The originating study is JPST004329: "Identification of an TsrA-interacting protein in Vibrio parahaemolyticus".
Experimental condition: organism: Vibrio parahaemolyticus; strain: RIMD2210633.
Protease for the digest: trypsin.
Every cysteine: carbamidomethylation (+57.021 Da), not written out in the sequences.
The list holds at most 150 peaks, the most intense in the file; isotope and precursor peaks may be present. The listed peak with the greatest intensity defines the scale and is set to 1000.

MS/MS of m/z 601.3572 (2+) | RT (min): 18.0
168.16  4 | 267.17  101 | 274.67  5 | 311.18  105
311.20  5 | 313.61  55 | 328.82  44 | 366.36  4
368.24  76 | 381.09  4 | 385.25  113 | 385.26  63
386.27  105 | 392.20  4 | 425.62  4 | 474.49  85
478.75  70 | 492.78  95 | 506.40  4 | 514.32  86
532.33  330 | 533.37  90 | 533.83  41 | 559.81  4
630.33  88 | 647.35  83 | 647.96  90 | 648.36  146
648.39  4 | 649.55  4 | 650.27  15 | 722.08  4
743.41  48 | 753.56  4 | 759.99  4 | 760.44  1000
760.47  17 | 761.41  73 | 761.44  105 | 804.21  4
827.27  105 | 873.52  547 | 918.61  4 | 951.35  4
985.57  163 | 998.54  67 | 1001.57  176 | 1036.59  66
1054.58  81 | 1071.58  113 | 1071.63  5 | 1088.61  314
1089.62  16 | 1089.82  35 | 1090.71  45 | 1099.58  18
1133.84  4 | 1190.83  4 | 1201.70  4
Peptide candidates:
1. ISQILDFPLR: 99%
Chemical formula: C56H92N14O15 | Theoretical neutral mass: 1200.6867 Da | Error: +11.0 ppm | Intensity explained: 63% | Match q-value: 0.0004 | Neutral mass: 1200.700 Da | Order not shown by the fragments: P8-R10
Peaks accounted for: 760.44 [y6], 873.52 [y7], 532.33 [y4], 1088.61 [y9], 1001.57 [y8], 385.25 [y3], 1071.58 [y9-NH3], 311.18 [b3-H2O], 761.44 [y6 isotope], 492.78 [y8-NH3++], 630.33 [y5-NH3], 647.35 [y5], 743.41 [y6-NH3], 1089.62 [y9 isotope], 1201.70 [p]